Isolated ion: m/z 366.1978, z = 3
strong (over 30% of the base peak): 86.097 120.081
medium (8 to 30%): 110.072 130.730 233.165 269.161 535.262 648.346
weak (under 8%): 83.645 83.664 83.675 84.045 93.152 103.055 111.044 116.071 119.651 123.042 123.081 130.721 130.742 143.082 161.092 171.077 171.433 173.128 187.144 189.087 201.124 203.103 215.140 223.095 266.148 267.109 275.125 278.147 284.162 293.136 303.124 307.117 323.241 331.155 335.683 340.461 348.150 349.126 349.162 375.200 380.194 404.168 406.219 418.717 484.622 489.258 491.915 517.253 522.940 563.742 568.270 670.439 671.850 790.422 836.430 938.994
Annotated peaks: 269.161 = y2, 406.219 = y3, 535.262 = y4, 648.346 = y5, 375.200 = y6 2+, 836.430 = y7, 418.717 = y7 2+, 517.253 = y4-H2O, 233.165 = a2, 161.092 = internal ST-CO, 171.077 = internal ST-H2O, 173.128 = internal LS-CO, 187.144 = internal TL-CO, 189.087 = internal ST, 201.124 = internal LS, 215.140 = internal TL, 267.109 = internal EH, 275.125 = internal HH, 380.194 = internal LEH, 404.168 = internal EHH, 84.045 = E-H2O immonium, 86.097 = L/I immonium, 110.072 = H immonium, 120.081 = F immonium
Candidate: FLSTLEHHL 0.99
Modified residues: none; Precursor error: +0.3 ppm; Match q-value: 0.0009; From protein: BOS complex subunit NCLN (NCLN, Q969V3); Organism: Homo sapiens; Measured neutral mass: 1095.572 Da; Order not shown by the fragments: F1-L2, H8-L9

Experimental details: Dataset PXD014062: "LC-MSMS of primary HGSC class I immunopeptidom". The specimen is from Homo sapiens. Sample details: material: ovarian tumor tissue; clinical group: high-grade serous ovarian carcinoma; extract: MHC class I immunoprecipitated peptides (W6/32). Data were acquired on peptides that had not been treated with a protease. Instrument = Q Exactive HF.